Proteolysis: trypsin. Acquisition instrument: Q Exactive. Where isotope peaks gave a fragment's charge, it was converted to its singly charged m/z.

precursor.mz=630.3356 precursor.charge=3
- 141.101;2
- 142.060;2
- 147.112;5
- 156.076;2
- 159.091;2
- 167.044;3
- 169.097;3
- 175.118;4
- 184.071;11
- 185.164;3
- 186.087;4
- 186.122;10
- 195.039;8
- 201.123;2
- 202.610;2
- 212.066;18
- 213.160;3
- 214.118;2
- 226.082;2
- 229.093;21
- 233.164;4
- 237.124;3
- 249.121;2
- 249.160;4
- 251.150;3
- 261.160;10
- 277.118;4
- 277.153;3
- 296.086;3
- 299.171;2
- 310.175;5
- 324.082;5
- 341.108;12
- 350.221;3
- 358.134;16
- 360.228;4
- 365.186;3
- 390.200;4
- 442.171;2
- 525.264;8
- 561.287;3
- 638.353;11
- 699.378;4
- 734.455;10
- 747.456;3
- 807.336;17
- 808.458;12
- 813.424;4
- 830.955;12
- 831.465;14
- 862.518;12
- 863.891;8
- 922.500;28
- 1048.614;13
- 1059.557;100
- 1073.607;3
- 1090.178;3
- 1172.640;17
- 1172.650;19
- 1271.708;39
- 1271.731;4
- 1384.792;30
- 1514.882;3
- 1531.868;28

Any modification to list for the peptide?
No, there is none to report.

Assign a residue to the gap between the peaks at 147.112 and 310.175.
The spacing of 163.063 matches tyrosine (Y), whose residue mass is 163.063.

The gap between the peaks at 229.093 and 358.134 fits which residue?
The spacing comes out at 129.041. That corresponds to glutamate (E), residue mass 129.043.

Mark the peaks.
147.112 [y(1) +K] | 310.175 [y(2) +Y] | 525.264 [y(4) +TN] | 638.353 [y(5) +I] | 808.458 [y(7) +GI] | 922.500 [y(8) +N] | 1059.557 [y(9) +H] | 1172.640 [y(10) +I] | 1271.708 [y(11) +V] | 1384.792 [y(12) +I] | 1531.868 [y(13) +F] | 830.955 [y(14)++ +E] | 229.093 [b(2) +NN] | 358.134 [b(3) +E] | 212.066 [b(2)-NH3] | 341.108 [b(3)-NH3] | 813.424 [b(7)-NH3] | 185.164 [IV-CO internal] | 213.160 [IV internal] | 233.164 [FI-CO internal] | 249.121 [EF-CO internal] | 251.150 [IH internal] | 261.160 [FI internal] | 277.118 [EF internal] | 360.228 [FIV internal] | 390.200 [EFI internal]

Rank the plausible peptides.
NNEFIVIHNGIITNYK (prob. 0.99)

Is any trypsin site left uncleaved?
Missed sites: 0.

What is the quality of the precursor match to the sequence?
Theoretical m/z 630.3354; mass error +0.4 ppm.

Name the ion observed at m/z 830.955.
Assignment for m/z 830.955: y(14)++, i.e. the last 14 residues (EFIVIHNGIITNYK), charge 2+.